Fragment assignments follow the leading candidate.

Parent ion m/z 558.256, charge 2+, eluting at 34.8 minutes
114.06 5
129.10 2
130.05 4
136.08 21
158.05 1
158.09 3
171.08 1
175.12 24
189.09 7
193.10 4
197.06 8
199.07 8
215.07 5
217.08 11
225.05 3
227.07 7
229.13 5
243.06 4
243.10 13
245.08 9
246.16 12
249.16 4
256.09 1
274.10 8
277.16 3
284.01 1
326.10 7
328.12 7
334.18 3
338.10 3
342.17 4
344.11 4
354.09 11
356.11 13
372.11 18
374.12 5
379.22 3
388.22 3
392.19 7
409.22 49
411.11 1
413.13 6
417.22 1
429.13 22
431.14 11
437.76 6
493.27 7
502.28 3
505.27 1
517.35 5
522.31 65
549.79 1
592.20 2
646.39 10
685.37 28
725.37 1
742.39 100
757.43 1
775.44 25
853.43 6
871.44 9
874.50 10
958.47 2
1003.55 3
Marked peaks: y1 +R 175.12, y2 +A 246.16, y3 +Y 409.22, y4 +I 522.31, y5 +Y 685.37, y6 +G 742.39, y7 +E 871.44, y8 +S 958.47, b1 +(ac)-D 158.05, b2 +S 245.08, b3 +E 374.12, b4 +G 431.14, y1-NH3 158.09, y2-NH3 229.13, y3-NH3 392.19, y4-NH3 505.27, y6-NH3 725.37, y7-H2O 853.43, b2-H2O 227.07, b3-H2O 356.11, b4-H2O 413.13, a1 130.05, a2 217.08, internal-YI-CO 249.16, internal-SEG-H2O 256.09, internal-SEG 274.10, internal-YI 277.16, internal-GYI 334.18, Y immonium 136.08
Rank 1: (ac)-DSEGYIYAR
How sure: 99%
Modified residues: acetylation on the N-terminus
Elemental formula: C49H70N12O18
Calculated mass: 1114.4931 Da
Explained intensity: 66%
Residues the ladder does not order: none

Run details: The sample under study is from Homo sapiens. Peptides were produced with trypsin as the protease. The data were collected using HCD fragmentation.